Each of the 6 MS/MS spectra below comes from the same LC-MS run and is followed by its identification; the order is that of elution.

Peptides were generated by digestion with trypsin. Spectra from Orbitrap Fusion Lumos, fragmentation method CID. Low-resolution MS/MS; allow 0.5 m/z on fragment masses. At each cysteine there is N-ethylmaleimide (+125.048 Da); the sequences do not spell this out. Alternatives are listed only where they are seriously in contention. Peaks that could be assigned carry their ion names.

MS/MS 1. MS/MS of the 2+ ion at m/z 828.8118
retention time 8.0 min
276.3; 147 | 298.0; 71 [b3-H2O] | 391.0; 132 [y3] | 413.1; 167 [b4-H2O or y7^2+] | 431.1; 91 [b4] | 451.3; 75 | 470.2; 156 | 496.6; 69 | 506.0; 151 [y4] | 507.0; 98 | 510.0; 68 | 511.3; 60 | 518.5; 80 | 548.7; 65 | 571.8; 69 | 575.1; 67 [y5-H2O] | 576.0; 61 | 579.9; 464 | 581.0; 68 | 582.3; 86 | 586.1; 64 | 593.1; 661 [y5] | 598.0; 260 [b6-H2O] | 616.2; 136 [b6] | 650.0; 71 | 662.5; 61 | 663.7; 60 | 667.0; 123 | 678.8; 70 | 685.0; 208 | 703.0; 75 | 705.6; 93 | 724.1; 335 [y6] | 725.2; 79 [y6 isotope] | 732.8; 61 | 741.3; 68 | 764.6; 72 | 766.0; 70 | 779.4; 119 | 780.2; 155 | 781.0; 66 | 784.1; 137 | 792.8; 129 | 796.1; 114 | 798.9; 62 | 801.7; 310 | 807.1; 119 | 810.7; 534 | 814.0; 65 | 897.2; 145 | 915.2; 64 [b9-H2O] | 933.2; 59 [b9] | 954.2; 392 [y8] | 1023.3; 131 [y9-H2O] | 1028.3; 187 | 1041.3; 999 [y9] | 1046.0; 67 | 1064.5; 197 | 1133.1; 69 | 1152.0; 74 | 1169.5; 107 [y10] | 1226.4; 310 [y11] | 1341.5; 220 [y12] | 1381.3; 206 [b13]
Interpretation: EGEDGQSETMSDDEK [secure, 99%]
Modifications: none
Cleavages seen: 10 of 14

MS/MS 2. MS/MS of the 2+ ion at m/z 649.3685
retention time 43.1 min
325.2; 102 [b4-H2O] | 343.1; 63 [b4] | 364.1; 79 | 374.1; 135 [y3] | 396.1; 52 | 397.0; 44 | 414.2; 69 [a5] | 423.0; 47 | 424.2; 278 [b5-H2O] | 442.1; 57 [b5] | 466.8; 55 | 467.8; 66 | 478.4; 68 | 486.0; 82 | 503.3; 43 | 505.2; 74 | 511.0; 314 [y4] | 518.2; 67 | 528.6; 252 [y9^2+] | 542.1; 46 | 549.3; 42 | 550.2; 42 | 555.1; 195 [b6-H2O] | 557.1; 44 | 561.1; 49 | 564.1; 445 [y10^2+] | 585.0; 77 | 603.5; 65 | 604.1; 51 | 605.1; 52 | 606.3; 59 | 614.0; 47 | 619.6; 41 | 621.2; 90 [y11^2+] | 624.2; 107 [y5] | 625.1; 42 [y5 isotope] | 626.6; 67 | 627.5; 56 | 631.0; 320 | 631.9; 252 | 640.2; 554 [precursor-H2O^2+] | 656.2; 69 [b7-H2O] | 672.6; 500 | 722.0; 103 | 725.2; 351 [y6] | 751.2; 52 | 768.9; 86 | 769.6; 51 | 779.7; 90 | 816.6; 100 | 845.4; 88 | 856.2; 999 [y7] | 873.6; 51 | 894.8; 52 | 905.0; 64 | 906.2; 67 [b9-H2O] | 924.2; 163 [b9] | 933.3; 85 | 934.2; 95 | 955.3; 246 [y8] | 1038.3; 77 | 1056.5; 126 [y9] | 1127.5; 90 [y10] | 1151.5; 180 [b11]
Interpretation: GIATVMTIHNLK [secure, 99%]
Modifications: none
Cleavages seen: 10 of 11

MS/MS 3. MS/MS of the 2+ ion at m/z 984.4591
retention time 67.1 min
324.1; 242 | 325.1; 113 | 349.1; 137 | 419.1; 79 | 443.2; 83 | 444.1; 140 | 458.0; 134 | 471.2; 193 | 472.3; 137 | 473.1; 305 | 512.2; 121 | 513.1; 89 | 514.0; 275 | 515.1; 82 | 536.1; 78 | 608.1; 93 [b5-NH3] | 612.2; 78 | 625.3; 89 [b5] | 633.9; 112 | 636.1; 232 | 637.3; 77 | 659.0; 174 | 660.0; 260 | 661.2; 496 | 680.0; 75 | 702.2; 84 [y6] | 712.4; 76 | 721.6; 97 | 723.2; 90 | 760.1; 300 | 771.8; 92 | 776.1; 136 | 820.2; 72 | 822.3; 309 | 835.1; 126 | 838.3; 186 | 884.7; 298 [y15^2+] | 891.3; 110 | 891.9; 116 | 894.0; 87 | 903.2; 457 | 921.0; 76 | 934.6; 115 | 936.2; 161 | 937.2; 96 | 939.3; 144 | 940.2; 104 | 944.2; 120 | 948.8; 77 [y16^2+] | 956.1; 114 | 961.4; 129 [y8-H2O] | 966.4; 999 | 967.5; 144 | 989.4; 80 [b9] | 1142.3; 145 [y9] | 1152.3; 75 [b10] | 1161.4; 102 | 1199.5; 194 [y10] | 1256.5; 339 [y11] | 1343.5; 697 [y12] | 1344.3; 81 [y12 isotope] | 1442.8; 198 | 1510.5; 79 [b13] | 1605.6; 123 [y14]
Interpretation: AQYYVSGGYYNEDGILR [secure, 99%]
Modifications: none
Cleavages seen: 11 of 16

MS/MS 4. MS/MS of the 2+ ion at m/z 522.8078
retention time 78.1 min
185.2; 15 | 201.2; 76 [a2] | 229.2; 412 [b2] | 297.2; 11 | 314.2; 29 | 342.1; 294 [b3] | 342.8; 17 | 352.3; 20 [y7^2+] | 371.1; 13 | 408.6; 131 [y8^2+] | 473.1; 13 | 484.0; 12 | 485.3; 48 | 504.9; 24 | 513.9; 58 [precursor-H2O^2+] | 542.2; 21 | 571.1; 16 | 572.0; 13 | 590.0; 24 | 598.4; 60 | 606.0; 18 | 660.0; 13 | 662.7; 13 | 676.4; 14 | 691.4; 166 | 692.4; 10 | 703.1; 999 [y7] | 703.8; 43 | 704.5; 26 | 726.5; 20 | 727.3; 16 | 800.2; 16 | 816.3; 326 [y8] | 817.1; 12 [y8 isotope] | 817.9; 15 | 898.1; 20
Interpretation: VEIPGFAALK [secure, 99%]
Modifications: none
Cleavages seen: 2 of 9

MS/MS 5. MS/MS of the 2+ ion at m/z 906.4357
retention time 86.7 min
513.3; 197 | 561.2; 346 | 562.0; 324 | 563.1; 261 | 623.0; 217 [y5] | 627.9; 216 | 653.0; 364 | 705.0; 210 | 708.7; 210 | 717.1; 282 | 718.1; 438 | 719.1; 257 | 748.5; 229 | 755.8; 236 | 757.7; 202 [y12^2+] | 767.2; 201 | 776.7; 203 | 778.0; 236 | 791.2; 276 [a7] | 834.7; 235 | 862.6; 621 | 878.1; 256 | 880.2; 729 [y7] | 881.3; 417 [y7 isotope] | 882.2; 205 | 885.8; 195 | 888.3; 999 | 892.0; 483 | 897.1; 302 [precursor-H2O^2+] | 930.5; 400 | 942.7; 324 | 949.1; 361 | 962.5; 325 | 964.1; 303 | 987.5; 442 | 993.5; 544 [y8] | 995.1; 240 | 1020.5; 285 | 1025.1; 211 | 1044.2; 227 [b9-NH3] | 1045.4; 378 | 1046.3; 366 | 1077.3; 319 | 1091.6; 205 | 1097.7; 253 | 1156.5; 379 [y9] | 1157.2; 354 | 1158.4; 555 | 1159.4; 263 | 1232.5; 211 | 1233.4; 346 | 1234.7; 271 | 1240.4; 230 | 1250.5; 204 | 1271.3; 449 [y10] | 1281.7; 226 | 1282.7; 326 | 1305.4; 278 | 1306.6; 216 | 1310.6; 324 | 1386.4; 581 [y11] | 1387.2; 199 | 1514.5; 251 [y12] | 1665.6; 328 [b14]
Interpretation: SPIQDDYIEQYLAEK [secure, 99%]
Modifications: none
Cleavages seen: 8 of 14

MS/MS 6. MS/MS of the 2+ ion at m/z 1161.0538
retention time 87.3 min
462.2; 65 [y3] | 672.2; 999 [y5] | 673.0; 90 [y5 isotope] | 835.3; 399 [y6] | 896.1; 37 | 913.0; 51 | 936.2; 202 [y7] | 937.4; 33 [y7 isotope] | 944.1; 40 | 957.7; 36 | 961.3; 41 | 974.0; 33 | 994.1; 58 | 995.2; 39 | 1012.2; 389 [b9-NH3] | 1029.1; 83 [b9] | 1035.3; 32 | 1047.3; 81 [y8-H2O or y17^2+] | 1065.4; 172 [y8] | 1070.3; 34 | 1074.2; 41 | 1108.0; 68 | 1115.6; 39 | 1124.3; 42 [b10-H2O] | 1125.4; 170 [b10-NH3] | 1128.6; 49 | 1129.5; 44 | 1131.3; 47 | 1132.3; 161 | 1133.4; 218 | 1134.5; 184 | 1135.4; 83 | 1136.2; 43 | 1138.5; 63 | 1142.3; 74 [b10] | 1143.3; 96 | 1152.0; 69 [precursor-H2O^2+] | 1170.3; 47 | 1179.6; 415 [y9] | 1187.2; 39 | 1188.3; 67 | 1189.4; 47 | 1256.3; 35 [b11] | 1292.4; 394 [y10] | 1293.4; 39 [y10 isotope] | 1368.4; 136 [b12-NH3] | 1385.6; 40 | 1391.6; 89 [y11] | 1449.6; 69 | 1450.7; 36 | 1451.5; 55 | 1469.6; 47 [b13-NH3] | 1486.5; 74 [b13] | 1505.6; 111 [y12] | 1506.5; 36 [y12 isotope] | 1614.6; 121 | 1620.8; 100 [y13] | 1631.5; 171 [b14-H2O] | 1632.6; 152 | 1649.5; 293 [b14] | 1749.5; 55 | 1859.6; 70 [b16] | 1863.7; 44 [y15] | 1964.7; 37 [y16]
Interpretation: QVETNEDNVINETYPLWTR [secure, 99%]
Modifications: none
Cleavages seen: 12 of 18